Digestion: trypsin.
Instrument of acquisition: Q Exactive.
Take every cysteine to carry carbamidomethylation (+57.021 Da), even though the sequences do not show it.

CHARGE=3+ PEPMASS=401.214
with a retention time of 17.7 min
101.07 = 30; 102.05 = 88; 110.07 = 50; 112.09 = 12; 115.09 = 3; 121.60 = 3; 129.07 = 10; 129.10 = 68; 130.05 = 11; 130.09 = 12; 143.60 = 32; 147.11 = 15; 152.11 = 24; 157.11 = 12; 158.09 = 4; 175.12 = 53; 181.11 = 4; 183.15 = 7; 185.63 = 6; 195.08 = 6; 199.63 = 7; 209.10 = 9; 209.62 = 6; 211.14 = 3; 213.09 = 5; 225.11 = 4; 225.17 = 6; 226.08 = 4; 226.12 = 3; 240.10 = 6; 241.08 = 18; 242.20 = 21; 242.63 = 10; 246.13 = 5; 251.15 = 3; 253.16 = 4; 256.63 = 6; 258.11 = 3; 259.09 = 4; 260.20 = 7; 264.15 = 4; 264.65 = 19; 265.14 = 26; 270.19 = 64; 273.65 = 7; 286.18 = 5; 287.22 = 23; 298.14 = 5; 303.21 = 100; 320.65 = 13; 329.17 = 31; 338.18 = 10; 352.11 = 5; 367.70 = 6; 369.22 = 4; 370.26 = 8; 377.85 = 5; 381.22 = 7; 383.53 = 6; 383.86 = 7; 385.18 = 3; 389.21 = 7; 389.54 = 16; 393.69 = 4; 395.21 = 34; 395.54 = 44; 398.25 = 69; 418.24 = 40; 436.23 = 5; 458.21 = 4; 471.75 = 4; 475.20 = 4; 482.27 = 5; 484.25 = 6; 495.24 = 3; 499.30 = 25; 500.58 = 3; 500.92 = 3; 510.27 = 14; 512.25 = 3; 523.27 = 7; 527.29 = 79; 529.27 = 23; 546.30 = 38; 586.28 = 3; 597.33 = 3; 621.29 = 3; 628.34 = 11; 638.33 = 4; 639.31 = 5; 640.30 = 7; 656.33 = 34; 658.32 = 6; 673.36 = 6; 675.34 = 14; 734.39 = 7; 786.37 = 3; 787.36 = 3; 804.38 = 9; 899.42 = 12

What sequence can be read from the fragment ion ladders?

The 3+ precursor at m/z 401.214 corresponds to a neutral mass of 1200.620 Da.

y series, C-terminal residue first, counted from water plus a proton (19.018):
y1 175.12: +156.10 = R
y2 303.21: +128.09 = K
y3 418.24: +115.03 = D
y4 546.30: +128.06 = Q
y5 675.34: +129.04 = E
y6 804.38: +129.04 = E
Intact peptide (MH+) less the final y ion: 397.25 = a gap (residues unknown)

b series, read from the N-terminus, beginning at a proton (1.007):
b2 270.19: +269.18 = possibly L/I + R
b3 398.25: +128.06 = Q
b4 527.29: +129.04 = E
b5 656.33: +129.04 = E
b7 899.42: +243.09 = possibly D + Q, or E + N, or G + W
From: last b ion; to: whole peptide (MH+ - H2O); difference: 284.20 = possibly K + R

Reading, N- to C-terminus: (269.18 Da)QEEQDKR (unresolved stretches are given as masses).

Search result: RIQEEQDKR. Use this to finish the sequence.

RI accounts for the 269.18 gap (calc. 269.185).
Calculated mass 1200.621 Da; observed 1200.620 Da.

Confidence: very strong
Peak identities:
m/z 101.07: Imm-Q
m/z 102.05: Imm-E
m/z 112.09: Imm-R-NH3
m/z 143.60: y2-NH3++
m/z 152.11: y2++
m/z 157.11: y1-H2O
m/z 158.09: y1-NH3
m/z 175.12: y1
m/z 199.63: b3++
m/z 209.62: y3++
m/z 240.10: int(QE-H2O)
m/z 241.08: int(EE-H2O)
m/z 242.20: a2
m/z 253.16: b2-NH3
m/z 258.11: int(QE)
m/z 259.09: int(EE)
m/z 264.15: b4++
m/z 264.65: y4-H2O++
m/z 265.14: y4-NH3++
m/z 270.19: b2
m/z 273.65: y4++
m/z 286.18: y2-NH3
m/z 303.21: y2
m/z 329.17: y5-H2O++
m/z 338.18: y5++
m/z 370.26: a3
m/z 381.22: b3-NH3
m/z 393.69: y6-H2O++
m/z 395.21: precursor-H2O+++
m/z 395.54: precursor-NH3+++
m/z 398.25: b3
m/z 418.24: y3
m/z 458.21: y7-NH3++
m/z 499.30: a4
m/z 510.27: b4-NH3
m/z 523.27: y8++
m/z 527.29: b4
m/z 529.27: y4-NH3
m/z 546.30: y4
m/z 628.34: a5
m/z 638.33: b5-H2O
m/z 639.31: b5-NH3
m/z 656.33: b5
m/z 658.32: y5-NH3
m/z 675.34: y5
m/z 786.37: y6-H2O
m/z 787.36: y6-NH3
m/z 804.38: y6
m/z 899.42: b7